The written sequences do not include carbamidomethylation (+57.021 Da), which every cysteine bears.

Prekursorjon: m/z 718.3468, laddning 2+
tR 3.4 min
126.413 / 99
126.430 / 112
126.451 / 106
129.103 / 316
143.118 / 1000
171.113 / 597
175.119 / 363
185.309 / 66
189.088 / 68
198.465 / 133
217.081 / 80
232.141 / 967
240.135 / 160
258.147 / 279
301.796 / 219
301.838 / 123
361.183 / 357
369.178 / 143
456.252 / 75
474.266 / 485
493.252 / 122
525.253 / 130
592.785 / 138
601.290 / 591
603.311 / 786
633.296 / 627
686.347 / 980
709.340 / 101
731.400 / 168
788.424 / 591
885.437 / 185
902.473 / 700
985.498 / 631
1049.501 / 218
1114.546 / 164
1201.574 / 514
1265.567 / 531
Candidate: AVSEM[Oxidation]NGKEIEGR [0.99]
Modifications: oxidation on M5
Theoretical neutral mass: 1434.6773 Da
Mass error: +1.2 ppm
Explained intensity: 79%
Bond coverage: 11 of 12
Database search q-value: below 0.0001
Species: Sordaria macrospora
Order not fixed by the main ion series: A1-V2
Ions assigned:
a2 143.118
b2 171.113
y1 175.119
internal SE-CO 189.088
internal SE 217.081
y2 232.141
b3-H2O 240.135
b3 258.147
y3 361.183
b4-H2O 369.178
y4-H2O 456.252
y4 474.266
y9++ 525.253
y5 603.311
y11++ 633.296
prec-CH4SO++ 686.347
prec-H2O++ 709.340
y6 731.400
y7 788.424
y8-NH3 885.437
y8 902.473
y9 1049.501
y10-CH4SO 1114.546
y11-CH4SO 1201.574
y11 1265.567

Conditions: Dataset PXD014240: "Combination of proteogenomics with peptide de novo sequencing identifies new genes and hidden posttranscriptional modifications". This one is from Sordaria macrospora. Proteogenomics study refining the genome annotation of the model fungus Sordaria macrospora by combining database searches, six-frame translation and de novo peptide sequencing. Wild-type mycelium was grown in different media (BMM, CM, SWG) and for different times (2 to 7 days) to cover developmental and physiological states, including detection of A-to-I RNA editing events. Sample conditions: strain: R19027 (wild type); genotype: wild type; genome: PRJNA391581; material: mycelium; time: 7 days; medium: BMM liquid medium; method: trypsin digestion, pH 8. The enzyme used for digestion was trypsin.